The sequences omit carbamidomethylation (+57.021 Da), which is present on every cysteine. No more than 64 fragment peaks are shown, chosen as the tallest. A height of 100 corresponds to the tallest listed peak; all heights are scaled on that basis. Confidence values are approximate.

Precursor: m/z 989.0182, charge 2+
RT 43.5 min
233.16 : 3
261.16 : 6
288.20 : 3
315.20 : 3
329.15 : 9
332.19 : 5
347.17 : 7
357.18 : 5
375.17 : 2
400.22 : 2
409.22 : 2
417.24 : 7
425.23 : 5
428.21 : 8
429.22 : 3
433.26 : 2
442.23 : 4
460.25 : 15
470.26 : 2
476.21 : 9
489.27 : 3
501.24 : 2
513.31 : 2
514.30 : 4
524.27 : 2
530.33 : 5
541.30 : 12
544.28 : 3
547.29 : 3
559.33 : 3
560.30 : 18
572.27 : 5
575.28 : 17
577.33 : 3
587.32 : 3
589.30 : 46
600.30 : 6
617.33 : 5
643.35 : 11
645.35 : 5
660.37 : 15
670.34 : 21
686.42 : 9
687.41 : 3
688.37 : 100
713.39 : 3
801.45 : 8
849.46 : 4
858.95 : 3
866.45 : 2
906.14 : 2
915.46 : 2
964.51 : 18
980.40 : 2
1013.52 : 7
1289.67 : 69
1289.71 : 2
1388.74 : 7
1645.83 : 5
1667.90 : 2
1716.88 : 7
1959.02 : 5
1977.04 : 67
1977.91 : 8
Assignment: LFAQEVPEVYDGVIEIR
Match confidence: very strong
Modifications: none; Chemical formula: C91H141N21O28; Error: -1.8 ppm; Cleavages seen: 11 of 16; Source protein: Transcription termination/antitermination protein NusA (nusA, A0A0H3C3M7); Position in protein: 217-233; Residues the ladder does not order: L1-F2, P7-V9, G12-V13, I16-R17
Peaks accounted for:
m/z 233.16: a2
m/z 261.16: b2
m/z 288.20: y2
m/z 329.15: int(AQE)
m/z 332.19: b3
m/z 347.17: int(FAQ)
m/z 357.18: int(QEV)
m/z 400.22: y3-NH3
m/z 417.24: y3
m/z 428.21: int(AQEV)
m/z 460.25: b4
m/z 476.21: int(FAQE)
m/z 513.31: y4-NH3
m/z 530.33: y4
m/z 572.27: b5-NH3
m/z 589.30: b5
m/z 645.35: y11++
m/z 660.37: a6
m/z 670.34: b6-H2O
m/z 686.42: y6
m/z 688.37: b6
m/z 801.45: y7
m/z 858.95: y15++
m/z 964.51: y8
m/z 1013.52: b9
m/z 1289.67: y11
m/z 1388.74: y12
m/z 1645.83: y14
m/z 1716.88: y15
m/z 1977.04: p

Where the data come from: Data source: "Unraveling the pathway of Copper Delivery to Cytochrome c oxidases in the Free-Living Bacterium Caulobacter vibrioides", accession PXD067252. Species: Caulobacter vibrioides NA1000. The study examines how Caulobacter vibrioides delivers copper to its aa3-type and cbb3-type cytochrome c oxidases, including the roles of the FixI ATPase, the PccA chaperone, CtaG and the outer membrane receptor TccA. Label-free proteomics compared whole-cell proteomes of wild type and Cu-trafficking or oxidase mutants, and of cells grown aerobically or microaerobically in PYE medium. The sample: strain: NA1000; material: whole cells. Enzyme used for proteolysis: trypsin. The peptides were measured on timsTOF Pro.